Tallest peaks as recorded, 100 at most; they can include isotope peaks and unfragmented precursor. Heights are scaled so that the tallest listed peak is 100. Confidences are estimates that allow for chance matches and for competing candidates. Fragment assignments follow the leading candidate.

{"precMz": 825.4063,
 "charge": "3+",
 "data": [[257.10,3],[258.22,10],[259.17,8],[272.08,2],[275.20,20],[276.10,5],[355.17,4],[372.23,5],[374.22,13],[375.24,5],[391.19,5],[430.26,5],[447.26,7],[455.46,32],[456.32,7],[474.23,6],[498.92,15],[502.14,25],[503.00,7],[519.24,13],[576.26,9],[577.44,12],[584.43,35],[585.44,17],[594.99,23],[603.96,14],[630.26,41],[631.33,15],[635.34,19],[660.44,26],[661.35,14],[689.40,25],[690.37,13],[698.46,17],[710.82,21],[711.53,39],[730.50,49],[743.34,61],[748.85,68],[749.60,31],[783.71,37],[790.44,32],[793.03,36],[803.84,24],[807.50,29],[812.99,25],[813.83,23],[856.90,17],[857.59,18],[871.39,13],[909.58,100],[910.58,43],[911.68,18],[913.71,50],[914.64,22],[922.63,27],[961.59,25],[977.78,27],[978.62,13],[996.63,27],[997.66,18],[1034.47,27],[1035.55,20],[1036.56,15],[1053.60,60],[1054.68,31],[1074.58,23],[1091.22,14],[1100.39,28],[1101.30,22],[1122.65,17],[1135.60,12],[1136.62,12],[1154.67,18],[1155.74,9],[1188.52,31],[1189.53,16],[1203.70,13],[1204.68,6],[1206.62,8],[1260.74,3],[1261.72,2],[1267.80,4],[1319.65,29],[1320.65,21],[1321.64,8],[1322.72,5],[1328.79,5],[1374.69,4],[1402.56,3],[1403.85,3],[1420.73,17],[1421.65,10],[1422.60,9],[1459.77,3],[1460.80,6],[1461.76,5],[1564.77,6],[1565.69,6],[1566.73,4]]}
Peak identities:
y2 +QK 275.20
y3 +V 374.22
y5 +PL 584.43
y6 +N 698.46
y8 +PN 909.58
y8²⁺ 455.46
y9 +S 996.63
y9²⁺ 498.92
y10 +G 1053.60
y11 +T 1154.67
y12 +L 1267.80
y17²⁺ 922.63
b9 1136.62
b12²⁺ +ALT 711.53
b14²⁺ +GS 783.71
y2-NH3 258.22
y17-H2O²⁺ 913.71
y18-H2O²⁺ 977.78
b12-H2O 1403.85
b13-H2O 1460.80
y5 M+1 585.44
y8 M+1 910.58
y9 M+1 997.66
y10 M+1 1054.68
y11 M+1 1155.74
First choice: QMDQQLQYTALTGSPNNPLVQK
Posterior probability: 90%
Next best: none in contention
Elemental formula: C106H172N30O36S
Intensity explained: 35%
Backbone bonds with an ion: 11 of 21
Observed mass: 2473.197 Da
Order not fixed by the main ion series: Q1-Q5, L6-T9, P15-N16, P18-L19, Q21-K22

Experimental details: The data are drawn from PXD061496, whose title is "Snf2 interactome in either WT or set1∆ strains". Organism(s): Saccharomyces cerevisiae. Recorded for this sample: material: Snf2-GFP affinity purification; extract: GFP nanobody pull-down, in-gel trypsin digest. The digest was prepared with trypsin. Data acquired on Orbitrap Fusion. Fragment m/z values are accurate only to about 0.5.